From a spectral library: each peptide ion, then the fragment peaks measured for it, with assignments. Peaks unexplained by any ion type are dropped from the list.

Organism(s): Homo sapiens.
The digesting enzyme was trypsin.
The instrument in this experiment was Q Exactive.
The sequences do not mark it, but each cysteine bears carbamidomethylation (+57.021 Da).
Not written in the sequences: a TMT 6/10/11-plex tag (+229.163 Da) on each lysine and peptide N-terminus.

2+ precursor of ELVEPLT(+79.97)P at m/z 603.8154
116.070|71 (y1); 183.149|14 (int PL-CO); 199.107|39 (y2-H3PO4); 209.091|5 (int EP-H2O); 211.144|8 (int PL)
227.102|13 (int EP); 230.170|24 (intact tag); 312.190|27 (y3-H3PO4); 331.217|10 (a1); 359.212|56 (b1)
392.158|13 (y3-H2O); 409.244|9 (y4-H3PO4); 444.301|21 (a2); 472.295|100 (b2); 543.370|18 (a3)
571.364|73 (b3); 672.413|21 (a4); 700.406|86 (b4); 797.462|11 (b5); 910.539|6 (b6)
Est. probability: 99%

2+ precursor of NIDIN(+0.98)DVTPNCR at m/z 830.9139
112.087|7 (immonium R-NH3); 133.043|5 (immonium C(cam)); 158.092|14 (y1-NH3); 171.113|3 (int TP-CO); 175.119|32 (y1)
184.108|3 (int PN-CO); 199.108|3 (int TP); 201.123|4 (int VT); 212.102|20 (int PN); 229.118|3 (int ID)
230.170|83 (intact tag); 231.061|3 (int N(+0.98)D); 275.080|6 (int NC); 316.218|21 (a1); 318.122|18 (y2-NH3)
335.149|10 (y2); 344.213|65 (b1); 372.133|15 (int PNC); 429.302|19 (a2); 431.178|3 (y3-H2O)
432.165|16 (y3-NH3); 457.297|15 (b2); 529.218|45 (y4-NH3); 546.244|27 (y4); 555.296|7 (b3-NH3)
572.323|100 (b3); 630.265|8 (y5-NH3); 647.291|8 (y5); 657.411|5 (a4); 685.406|16 (b4)
728.353|3 (y6-H2O); 746.360|57 (y6); 800.433|19 (b5); 844.360|5 (y7-NH3); 861.386|59 (y7)
898.432|3 (b6-NH3); 915.460|34 (b6); 959.390|5 (y8-NH3); 976.413|23 (y8); 1014.528|7 (b7)
1089.497|20 (y9); 1097.563|4 (b8-H2O); 1115.578|4 (b8); 1204.519|4 (y10); 1317.608|3 (y11)
Est. probability: 99%

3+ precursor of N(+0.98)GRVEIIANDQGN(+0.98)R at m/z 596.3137
112.087|23 (immonium R-NH3); 158.092|26 (y1-NH3); 175.119|100 (y1); 186.087|6 (int AN); 229.118|8 (int VE)
230.170|82 (intact tag); 273.119|8 (y2-NH3); 279.663|16 (b3++); 301.114|8 (int AND); 330.141|6 (y3-NH3)
345.197|48 (b1); 347.167|7 (y3); 393.718|34 (b5++); 442.241|7 (int GRVE); 450.261|12 (b6++)
457.214|13 (y4-H2O); 458.198|14 (y4-NH3); 475.225|68 (y4); 506.803|10 (b7++); 541.292|27 (b3-NH3)
542.321|8 (b8++); 590.253|9 (y5); 599.343|9 (b9++); 640.362|24 (b4-NH3); 656.855|17 (b10++)
687.270|5 (y6-NH3); 704.296|10 (y6); 721.867|14 (y13++); 758.305|5 (y7-NH3); 769.402|50 (b5-NH3)
775.331|35 (y7); 786.431|6 (b5); 882.486|14 (b6-NH3); 888.414|25 (y8); 1001.500|15 (y9)
1130.544|8 (y10); 1229.611|7 (y11)
Est. probability: 99%

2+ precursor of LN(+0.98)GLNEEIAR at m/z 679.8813
112.087|5 (immonium R-NH3); 158.092|8 (y1-NH3); 175.119|42 (y1); 229.129|5 (y2-NH3); 230.170|100 (intact tag)
246.156|4 (y2); 315.259|18 (a1); 343.253|30 (b1); 359.239|8 (y3); 373.135|5 (int NEE)
458.280|42 (b2); 488.282|7 (y4); 515.302|9 (b3); 628.384|6 (b4); 731.372|6 (y6)
742.425|7 (b5); 843.478|3 (a6); 871.471|7 (b6); 901.471|42 (y8); 972.519|4 (a7)
999.474|4 (y9-NH3); 1000.515|11 (b7); 1016.500|16 (y9)
Est. probability: 90%